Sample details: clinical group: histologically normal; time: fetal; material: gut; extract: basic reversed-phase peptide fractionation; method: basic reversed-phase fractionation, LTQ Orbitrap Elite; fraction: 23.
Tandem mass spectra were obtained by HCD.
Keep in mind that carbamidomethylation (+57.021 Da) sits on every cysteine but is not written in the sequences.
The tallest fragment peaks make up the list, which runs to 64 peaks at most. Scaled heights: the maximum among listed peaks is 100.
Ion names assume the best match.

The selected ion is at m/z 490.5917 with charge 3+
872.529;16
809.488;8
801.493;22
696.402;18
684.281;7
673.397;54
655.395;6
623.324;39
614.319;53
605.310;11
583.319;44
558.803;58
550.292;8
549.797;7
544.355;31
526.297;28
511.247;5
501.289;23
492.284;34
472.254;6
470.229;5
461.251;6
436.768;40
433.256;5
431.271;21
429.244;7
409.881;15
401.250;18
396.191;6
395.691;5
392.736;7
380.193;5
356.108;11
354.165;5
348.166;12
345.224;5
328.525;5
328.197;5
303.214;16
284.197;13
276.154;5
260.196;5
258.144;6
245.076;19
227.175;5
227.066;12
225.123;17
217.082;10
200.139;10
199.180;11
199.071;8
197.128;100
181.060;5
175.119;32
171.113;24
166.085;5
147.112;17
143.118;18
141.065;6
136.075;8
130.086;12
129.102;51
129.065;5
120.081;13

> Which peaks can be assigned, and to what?
y1: 175.119
y2: 303.214
y3: 431.271
y4: 544.355
y5: 673.397
y6: 801.493
y6++: 401.250
y7: 872.529
y7++: 436.768
y8++: 501.289
y9++: 558.803
y10++: 623.324
b2: 225.123
b3: 354.165
y5-H2O++: 328.197
y6-NH3++: 392.736
y8-H2O++: 492.284
y9-H2O++: 549.797
y9-NH3++: 550.292
y10-H2O++: 614.319
b9-H2O++: 511.247
a2: 197.128
int. AK: 200.139
int. ED-CO: 217.082
int. ED-H2O: 227.066
int. ED: 245.076
int. KE: 258.144

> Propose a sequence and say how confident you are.
[Gln->pyro-Glu]-QLEDEAKELQKR (prob. 99%)

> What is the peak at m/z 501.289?
The ion y8++ gives the peak at m/z 501.289; it corresponds to the last 8 residues (EAKELQKR), charge 2+.

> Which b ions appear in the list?
b2 and b3.

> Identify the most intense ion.
Assignment for m/z 197.128: a2, i.e. the first 2 residues (QL), charge 1+, minus CO.

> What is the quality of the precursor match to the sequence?
Theoretical m/z 490.5913; mass error +0.7 ppm.